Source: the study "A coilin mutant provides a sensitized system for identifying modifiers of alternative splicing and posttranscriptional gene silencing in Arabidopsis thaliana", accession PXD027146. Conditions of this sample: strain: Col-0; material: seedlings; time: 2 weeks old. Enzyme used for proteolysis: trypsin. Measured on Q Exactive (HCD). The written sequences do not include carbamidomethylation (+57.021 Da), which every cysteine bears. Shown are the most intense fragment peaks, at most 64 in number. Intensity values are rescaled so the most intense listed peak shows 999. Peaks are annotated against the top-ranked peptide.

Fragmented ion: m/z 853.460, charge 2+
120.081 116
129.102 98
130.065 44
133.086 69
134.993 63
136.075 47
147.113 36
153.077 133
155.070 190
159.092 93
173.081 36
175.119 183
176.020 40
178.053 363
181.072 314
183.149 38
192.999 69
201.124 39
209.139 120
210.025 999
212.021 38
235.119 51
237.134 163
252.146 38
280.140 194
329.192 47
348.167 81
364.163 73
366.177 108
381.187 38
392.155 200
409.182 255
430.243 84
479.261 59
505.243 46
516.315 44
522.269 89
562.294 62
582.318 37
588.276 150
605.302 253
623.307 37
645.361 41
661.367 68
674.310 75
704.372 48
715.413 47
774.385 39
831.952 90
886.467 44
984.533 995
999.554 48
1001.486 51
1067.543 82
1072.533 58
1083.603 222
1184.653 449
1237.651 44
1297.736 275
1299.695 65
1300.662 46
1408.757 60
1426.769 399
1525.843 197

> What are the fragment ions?
y1 at 175.119, y4 at 516.315, y5 at 645.361, y8 at 984.533, y9 at 1083.603, y10 at 1184.653, y11 at 1297.736, y12 at 1426.769, y13 at 1525.843, b1 at 181.072, b2 at 280.140, b3 at 409.182, b4 at 522.269, b5 at 623.307, y12-H2O at 1408.757, b5-H2O at 605.302, b6-H2O at 704.372, a1 at 153.077, a2 at 252.146, a3 at 381.187, int TV at 201.124

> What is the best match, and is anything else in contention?
* (+43.01)-HVELTVPLEELIDR, strong, 85%
* anything else, very weak, 15%